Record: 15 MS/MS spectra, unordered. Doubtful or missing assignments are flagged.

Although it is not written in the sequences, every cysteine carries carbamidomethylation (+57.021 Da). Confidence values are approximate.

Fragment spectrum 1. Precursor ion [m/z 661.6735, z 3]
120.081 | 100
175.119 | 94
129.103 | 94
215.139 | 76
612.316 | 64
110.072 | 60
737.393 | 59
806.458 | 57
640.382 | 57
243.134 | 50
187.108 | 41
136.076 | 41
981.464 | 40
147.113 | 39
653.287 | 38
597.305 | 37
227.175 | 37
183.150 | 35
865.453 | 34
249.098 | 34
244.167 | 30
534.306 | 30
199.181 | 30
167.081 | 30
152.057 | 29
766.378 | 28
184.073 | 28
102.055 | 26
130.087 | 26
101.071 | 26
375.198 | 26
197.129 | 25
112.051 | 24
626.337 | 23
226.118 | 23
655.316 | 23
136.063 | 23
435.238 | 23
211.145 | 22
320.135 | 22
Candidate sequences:
1) REGPQSPLLTPS[Phospho]PGPLTR (fair)
2) REGPQSPLLT[Phospho]PSPGPLTR (speculative)
Too few site-determining ions to place the modification firmly.
Protein match: UDP-glucose 6-dehydrogenase (NCU08228, Q7S3L5) | Precursor neutral mass: 1981.999 Da
Peaks accounted for (top candidate):
175.119	y1
640.382	y6
655.316	b6
865.453	b8
806.458	y8-H3PO4
101.071	imm. Q
102.055	imm. E

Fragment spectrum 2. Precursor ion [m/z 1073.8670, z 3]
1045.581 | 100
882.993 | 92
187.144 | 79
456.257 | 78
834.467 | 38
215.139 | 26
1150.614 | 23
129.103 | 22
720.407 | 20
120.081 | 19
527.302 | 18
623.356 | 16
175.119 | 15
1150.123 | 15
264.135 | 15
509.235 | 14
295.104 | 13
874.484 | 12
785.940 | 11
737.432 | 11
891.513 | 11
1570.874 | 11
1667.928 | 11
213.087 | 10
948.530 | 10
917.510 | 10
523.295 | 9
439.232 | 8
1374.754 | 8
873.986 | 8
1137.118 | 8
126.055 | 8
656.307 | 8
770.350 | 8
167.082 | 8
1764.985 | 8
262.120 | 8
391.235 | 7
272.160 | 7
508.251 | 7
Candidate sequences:
1) TLGNGTFNPDLGTS[Phospho]PPPVSNKPGPGPIAPPSR (fair)
Precursor neutral mass: 3218.579 Da
Peaks accounted for:
175.119	y1
456.257	y4
737.432	y7
891.513	y9
948.530	y10
1045.581	y11
523.295	y11++
1374.754	y14
1570.874	y16
785.940	y16++
1667.928	y17
834.467	y17++
1764.985	y18
882.993	y18++
215.139	b2
272.160	b3
439.232	y4-NH3
623.356	y6-NH3
720.407	y7-NH3
874.484	y9-NH3
873.986	y18-H2O++
917.510	y19-H3PO4++
187.144	a2
213.087	PD internal
262.120	FN internal
391.235	PPPV internal
120.081	imm. F

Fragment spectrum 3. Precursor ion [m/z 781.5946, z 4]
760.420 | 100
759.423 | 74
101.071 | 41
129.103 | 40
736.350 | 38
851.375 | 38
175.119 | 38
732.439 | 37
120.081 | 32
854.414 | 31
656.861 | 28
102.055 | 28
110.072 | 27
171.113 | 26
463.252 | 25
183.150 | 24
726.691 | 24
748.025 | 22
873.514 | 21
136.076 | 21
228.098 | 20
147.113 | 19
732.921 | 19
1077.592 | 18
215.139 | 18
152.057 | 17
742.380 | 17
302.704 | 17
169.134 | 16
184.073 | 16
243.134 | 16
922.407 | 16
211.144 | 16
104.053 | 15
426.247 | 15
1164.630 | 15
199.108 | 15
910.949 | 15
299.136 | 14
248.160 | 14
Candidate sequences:
1) VPSRVPS[Phospho]SVGEEGDHTMINEADGSESQTK (speculative)
2) VPSRVPSS[Phospho]VGEEGDHTMINEADGSESQTK (speculative)
3) VPS[Phospho]RVPSSVGEEGDHTMINEADGSESQTK (speculative)
4) VPSRVPSSVGEEGDHT[Phospho]MINEADGSESQTK (speculative)
Too few site-determining ions to place the modification firmly.
Precursor neutral mass: 3122.349 Da
Peaks accounted for (top candidate):
147.113	y1
248.160	y2
463.252	y4
736.350	y7
851.375	y8
922.407	y9
129.103	y1-H2O
169.134	a2
101.071	imm. Q
102.055	imm. E
104.053	imm. M
110.072	imm. H

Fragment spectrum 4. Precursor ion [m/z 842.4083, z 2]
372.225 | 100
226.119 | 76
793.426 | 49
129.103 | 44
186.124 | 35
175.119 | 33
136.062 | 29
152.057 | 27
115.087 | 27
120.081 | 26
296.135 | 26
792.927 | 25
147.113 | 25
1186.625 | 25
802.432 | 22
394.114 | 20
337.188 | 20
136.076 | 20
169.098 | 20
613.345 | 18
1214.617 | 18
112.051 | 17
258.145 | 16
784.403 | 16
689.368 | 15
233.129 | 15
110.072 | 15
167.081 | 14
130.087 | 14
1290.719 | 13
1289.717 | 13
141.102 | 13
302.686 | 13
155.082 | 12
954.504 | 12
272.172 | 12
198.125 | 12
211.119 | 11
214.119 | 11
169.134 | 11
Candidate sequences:
1) ARSATVS[Phospho]ELGPYPQK (tentative)
2) ARSAT[Phospho]VSELGPYPQK (speculative)
3) ARS[Phospho]ATVSELGPYPQK (speculative)
Too few site-determining ions to place the modification firmly.
Protein match: Transcription factor MST12 (pp-1, Q1K623) | Precursor neutral mass: 1682.802 Da
Peaks accounted for (top candidate):
147.113	y1
372.225	y3
689.368	y6
802.432	y7
129.103	y1-H2O
130.087	y1-NH3
258.145	y2-NH3
211.119	b2-NH3
784.403	b8-H3PO4
954.504	b10-H3PO4
1214.617	b12-H3PO4
793.426	parent-H3PO4++
136.076	imm. Y

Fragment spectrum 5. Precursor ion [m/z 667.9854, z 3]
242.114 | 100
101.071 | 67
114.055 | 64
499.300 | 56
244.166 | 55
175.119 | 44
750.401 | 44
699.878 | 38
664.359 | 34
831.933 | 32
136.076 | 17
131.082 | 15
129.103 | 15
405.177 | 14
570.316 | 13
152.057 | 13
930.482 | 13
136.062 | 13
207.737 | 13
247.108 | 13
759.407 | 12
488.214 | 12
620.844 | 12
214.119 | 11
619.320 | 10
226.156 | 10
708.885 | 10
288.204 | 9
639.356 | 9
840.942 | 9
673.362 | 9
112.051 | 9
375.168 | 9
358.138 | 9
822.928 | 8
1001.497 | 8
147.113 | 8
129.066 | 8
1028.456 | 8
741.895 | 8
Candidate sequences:
1) [Acetyl]-AQYTASTGSSLRAS[Phospho]PNLR (good)
Precursor error: +1.3 ppm | Protein match: ER to Golgi transporter (NCU05453, Q1K8R1) | Precursor neutral mass: 2000.934 Da
Peaks accounted for:
175.119	y1
288.204	y2
499.300	y4
114.055	b1
242.114	b2
405.177	b3
639.356	y6-H3PO4
570.316	y11-H3PO4++
620.844	y12-H3PO4++
664.359	y13-H3PO4++
699.878	y14-H3PO4++
750.401	y15-H3PO4++
831.933	y16-H3PO4++
488.214	b4-H2O
214.119	a2
101.071	imm. Q
136.076	imm. Y

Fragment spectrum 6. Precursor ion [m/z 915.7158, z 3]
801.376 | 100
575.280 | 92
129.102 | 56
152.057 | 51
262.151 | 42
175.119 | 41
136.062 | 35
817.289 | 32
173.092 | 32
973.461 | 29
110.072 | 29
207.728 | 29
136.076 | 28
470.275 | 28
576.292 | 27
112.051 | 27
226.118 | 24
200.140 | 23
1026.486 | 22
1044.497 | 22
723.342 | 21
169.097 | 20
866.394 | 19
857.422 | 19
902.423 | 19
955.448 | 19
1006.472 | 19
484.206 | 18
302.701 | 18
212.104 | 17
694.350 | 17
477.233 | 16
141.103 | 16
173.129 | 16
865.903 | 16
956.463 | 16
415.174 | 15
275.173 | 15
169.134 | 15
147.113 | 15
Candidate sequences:
1) TKS[Phospho]PAAAGESGSESGVY[Phospho]TDVDVDSAGK (speculative)
2) TKS[Phospho]PAAAGESGSES[Phospho]GVYTDVDVDSAGK (speculative)
3) T[Phospho]KS[Phospho]PAAAGESGSESGVYTDVDVDSAGK (speculative)
4) T[Phospho]KSPAAAGESGSES[Phospho]GVYTDVDVDSAGK (speculative)
Too few site-determining ions to place the modification firmly.
Precursor neutral mass: 2744.126 Da
Peaks accounted for (top candidate):
147.113	y1
275.173	y3
477.233	y5
576.292	y6
1006.472	y10
129.102	y1-H2O
173.092	y4-NH3++
1026.486	b12-H3PO4
136.076	imm. Y

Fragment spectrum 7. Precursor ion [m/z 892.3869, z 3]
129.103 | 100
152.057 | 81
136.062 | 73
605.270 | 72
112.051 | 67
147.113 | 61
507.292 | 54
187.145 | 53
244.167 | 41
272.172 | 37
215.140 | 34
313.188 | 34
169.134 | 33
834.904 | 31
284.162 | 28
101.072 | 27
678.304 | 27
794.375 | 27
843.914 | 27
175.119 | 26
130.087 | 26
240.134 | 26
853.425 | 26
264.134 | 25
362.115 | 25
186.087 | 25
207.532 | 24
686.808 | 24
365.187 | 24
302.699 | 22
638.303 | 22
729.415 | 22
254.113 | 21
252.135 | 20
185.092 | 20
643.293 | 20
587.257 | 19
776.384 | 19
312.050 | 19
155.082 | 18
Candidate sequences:
1) AMQM[Oxidation]GGPGGPPGGGSGQGQVTNMPPS[Phospho]PK (speculative)
2) AM[Oxidation]QMGGPGGPPGGGSGQGQVTNMPPS[Phospho]PK (speculative)
Too few site-determining ions to place the modification firmly.
Precursor neutral mass: 2674.139 Da
Peaks accounted for (top candidate):
147.113	y1
244.167	y2
605.270	y5
129.103	y1-H2O
130.087	y1-NH3
313.188	y3-H3PO4
507.292	y5-H3PO4
587.257	y5-H2O
853.425	y8-H3PO4
252.135	GPP internal
101.072	imm. Q

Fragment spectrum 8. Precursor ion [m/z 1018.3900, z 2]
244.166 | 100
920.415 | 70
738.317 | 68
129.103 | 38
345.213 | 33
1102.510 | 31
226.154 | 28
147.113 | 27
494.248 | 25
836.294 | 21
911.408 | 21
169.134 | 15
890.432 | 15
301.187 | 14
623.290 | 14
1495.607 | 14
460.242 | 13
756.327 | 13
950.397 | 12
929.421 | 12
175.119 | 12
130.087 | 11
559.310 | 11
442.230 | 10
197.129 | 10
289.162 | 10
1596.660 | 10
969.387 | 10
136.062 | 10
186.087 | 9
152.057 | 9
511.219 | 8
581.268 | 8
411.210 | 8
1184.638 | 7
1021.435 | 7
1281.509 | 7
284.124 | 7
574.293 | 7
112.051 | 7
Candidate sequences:
1) S[Phospho]RNAT[Phospho]EDPDAMEVDTPK (firm)
Precursor error: +0.6 ppm | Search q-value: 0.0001 | Protein match: Nucleolar GTP-binding protein 1 (NCU05289, Q7S908) | Precursor neutral mass: 2034.765 Da
Peaks accounted for:
147.113	y1
244.166	y2
345.213	y3
460.242	y4
559.310	y5
890.432	y8
1102.510	y10
129.103	y1-H2O
130.087	y1-NH3
226.154	y2-H2O
442.230	y4-H2O
411.210	b4-H3PO4
836.294	b7-H3PO4
284.124	PDA internal

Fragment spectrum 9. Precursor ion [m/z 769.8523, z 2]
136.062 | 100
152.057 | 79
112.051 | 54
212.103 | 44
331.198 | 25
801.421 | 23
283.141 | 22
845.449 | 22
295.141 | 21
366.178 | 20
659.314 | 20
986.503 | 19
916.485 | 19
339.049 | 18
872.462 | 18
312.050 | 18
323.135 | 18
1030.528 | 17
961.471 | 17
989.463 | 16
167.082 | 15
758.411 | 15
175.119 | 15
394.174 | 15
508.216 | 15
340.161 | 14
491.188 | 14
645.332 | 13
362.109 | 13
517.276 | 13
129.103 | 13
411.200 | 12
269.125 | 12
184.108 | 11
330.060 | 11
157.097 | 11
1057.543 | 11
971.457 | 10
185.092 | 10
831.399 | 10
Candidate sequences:
1) AGPNANASIQTATS[Phospho]R (tentative)
2) AGPNANASIQT[Phospho]ATSR (speculative)
3) AGPNANASIQTAT[Phospho]SR (speculative)
Too few site-determining ions to place the modification firmly.
Protein match: Uncharacterized protein (NCU08452, Q7SC58) | Precursor neutral mass: 1537.690 Da
Peaks accounted for (top candidate):
175.119	y1
340.161	b4
411.200	b5
517.276	y5-H3PO4
645.332	y6-H3PO4
758.411	y7-H3PO4
845.449	y8-H3PO4
916.485	y9-H3PO4
1030.528	y10-H3PO4
323.135	b4-NH3
394.174	b5-NH3
508.216	b6-NH3
269.125	GPN internal
283.141	PNA internal

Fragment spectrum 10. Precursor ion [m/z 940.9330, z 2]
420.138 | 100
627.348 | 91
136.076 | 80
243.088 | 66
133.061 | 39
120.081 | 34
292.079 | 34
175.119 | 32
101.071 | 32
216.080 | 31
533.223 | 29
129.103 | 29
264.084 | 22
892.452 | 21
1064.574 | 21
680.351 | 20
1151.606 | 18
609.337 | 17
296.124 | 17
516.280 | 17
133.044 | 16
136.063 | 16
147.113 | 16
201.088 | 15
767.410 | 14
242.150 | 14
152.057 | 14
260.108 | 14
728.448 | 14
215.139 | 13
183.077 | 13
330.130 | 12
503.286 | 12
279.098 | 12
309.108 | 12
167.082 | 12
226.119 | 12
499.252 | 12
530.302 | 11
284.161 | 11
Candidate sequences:
1) CMQLVSPSLAS[Phospho]PPQTGK (firm)
Precursor error: -3.1 ppm | Protein match: Uncharacterized protein (NCU03035, Q7SDH3) | Precursor neutral mass: 1879.851 Da
Peaks accounted for:
147.113	y1
627.348	y6
292.079	b2
420.138	b3
533.223	b4
129.103	y1-H2O
609.337	y6-H2O
767.410	y8-H3PO4
1064.574	y11-H3PO4
1151.606	y12-H3PO4
133.044	a1
264.084	a2
284.161	VSP internal
101.071	imm. Q

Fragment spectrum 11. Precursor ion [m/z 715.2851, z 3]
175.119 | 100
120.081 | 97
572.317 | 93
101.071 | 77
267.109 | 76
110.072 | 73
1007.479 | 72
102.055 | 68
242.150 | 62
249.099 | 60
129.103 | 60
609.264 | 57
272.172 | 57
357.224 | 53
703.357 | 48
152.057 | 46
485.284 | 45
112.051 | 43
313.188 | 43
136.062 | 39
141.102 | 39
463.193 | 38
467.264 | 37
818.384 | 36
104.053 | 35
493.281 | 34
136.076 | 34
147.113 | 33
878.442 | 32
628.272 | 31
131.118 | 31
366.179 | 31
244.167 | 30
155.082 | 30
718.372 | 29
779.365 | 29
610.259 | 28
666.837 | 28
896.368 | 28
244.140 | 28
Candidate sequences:
1) EHVDFEQNNDDMSQIS[Phospho]R (firm)
Precursor error: +1.0 ppm | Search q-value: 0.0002 | Protein match: Chromo domain-containing protein (NCU06696, Q1K742) | Precursor neutral mass: 2142.833 Da
Peaks accounted for:
175.119	y1
267.109	b2
366.179	b3
628.272	b5
244.140	y2-H3PO4
357.224	y3-H3PO4
485.284	y4-H3PO4
572.317	y5-H3PO4
703.357	y6-H3PO4
818.384	y7-H3PO4
249.099	b2-H2O
463.193	b4-H2O
610.259	b5-H2O
102.055	a1
242.150	QI internal
101.071	imm. Q
104.053	imm. M
110.072	imm. H
120.081	imm. F

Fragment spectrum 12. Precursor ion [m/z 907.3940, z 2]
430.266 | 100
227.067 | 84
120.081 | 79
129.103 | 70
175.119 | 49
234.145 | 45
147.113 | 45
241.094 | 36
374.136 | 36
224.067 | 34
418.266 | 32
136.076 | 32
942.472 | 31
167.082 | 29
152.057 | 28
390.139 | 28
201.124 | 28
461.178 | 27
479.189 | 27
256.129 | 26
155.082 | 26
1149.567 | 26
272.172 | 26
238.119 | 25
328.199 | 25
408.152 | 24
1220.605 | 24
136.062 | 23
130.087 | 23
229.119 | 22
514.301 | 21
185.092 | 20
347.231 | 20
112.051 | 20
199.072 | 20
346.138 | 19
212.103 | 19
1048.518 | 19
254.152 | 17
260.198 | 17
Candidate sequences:
1) S[Phospho]NGPSAATDTEDAVASLK (good)
Precursor error: -2.4 ppm | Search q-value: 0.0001 | Protein match: DNA mismatch repair protein msh-3 (msh-3, Q7SD11) | Precursor neutral mass: 1812.773 Da
Peaks accounted for:
147.113	y1
260.198	y2
347.231	y3
418.266	y4
1048.518	y10
1149.567	y11
1220.605	y12
129.103	y1-H2O
130.087	y1-NH3
241.094	b3-H3PO4

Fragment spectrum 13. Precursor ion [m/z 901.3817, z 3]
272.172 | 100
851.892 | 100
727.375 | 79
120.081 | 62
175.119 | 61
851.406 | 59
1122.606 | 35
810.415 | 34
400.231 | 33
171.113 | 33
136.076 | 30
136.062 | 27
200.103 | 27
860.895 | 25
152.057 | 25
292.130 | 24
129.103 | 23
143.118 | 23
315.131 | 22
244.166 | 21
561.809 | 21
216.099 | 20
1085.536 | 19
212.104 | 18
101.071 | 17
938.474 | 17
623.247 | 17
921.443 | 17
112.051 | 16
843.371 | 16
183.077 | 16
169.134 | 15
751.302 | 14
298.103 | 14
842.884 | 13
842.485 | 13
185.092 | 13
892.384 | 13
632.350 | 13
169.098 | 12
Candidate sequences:
1) AQDPDTTM[Oxidation]EGESQLFQT[Phospho]PTEQPR (good)
Precursor error: +0.7 ppm | Protein match: U3 snoRNA associated (NCU07551, Q7S2Z8) | Precursor neutral mass: 2701.123 Da
Peaks accounted for:
175.119	y1
272.172	y2
400.231	y3
727.375	y6
200.103	b2
315.131	b3
810.415	y7-H3PO4
938.474	y8-H3PO4
1085.536	y9-H3PO4
183.077	b2-NH3
298.103	b3-NH3
216.099	SQ internal
101.071	imm. Q
120.081	imm. F

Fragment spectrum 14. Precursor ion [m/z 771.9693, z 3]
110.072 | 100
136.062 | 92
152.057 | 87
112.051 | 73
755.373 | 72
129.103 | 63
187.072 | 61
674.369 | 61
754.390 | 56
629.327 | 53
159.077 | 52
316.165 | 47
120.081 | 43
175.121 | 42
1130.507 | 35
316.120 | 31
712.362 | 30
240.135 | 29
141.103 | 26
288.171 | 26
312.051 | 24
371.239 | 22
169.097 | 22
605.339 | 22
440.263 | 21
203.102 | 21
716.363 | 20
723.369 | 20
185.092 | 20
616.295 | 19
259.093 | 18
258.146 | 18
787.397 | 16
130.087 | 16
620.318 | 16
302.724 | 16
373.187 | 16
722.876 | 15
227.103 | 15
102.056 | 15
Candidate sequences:
1) DAEEKPEVHSGSATTS[Phospho]S[Phospho]HGEV (speculative)
2) DAEEKPEVHSGSATT[Phospho]SS[Phospho]HGEV (speculative)
3) DAEEKPEVHSGSATT[Phospho]S[Phospho]SHGEV (speculative)
4) DAEEKPEVHSGSAT[Phospho]TSS[Phospho]HGEV (speculative)
Too few site-determining ions to place the modification firmly.
Precursor neutral mass: 2312.886 Da
Peaks accounted for (top candidate):
187.072	b2
316.120	b3
159.077	a2
102.056	imm. E
110.072	imm. H

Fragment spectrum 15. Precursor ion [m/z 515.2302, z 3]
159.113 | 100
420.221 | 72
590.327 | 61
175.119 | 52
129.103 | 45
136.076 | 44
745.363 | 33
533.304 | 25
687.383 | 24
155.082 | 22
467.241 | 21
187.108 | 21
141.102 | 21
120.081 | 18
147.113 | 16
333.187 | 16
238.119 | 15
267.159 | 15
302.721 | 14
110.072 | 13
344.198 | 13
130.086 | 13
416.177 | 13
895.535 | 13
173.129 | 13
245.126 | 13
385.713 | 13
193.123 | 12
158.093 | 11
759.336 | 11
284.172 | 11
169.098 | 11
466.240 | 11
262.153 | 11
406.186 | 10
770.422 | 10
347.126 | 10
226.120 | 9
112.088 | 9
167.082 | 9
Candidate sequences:
1) KDDGPYT[Phospho]PGLSASR (firm)
Precursor error: -1.8 ppm | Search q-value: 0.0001 | Protein match: Kinase (NCU06315, V5IMA3) | Precursor neutral mass: 1542.669 Da
Peaks accounted for:
175.119	y1
262.153	y2
333.187	y3
420.221	y4
533.304	y5
267.159	y5++
590.327	y6
687.383	y7
344.198	y7++
416.177	b4
158.093	y1-NH3
245.126	y2-NH3
770.422	y8-H3PO4
385.713	y8-H3PO4++
467.241	y9-H3PO4++
226.120	b2-H2O
759.336	b7-H3PO4
155.082	GP internal
112.088	imm. R-NH3
136.076	imm. Y

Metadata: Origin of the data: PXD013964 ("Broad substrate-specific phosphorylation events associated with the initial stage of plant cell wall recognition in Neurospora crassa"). The biological material was derived from Neurospora crassa. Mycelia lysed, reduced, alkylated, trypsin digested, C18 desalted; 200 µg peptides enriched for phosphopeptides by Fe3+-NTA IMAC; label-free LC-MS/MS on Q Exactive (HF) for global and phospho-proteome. enzyme=trypsin.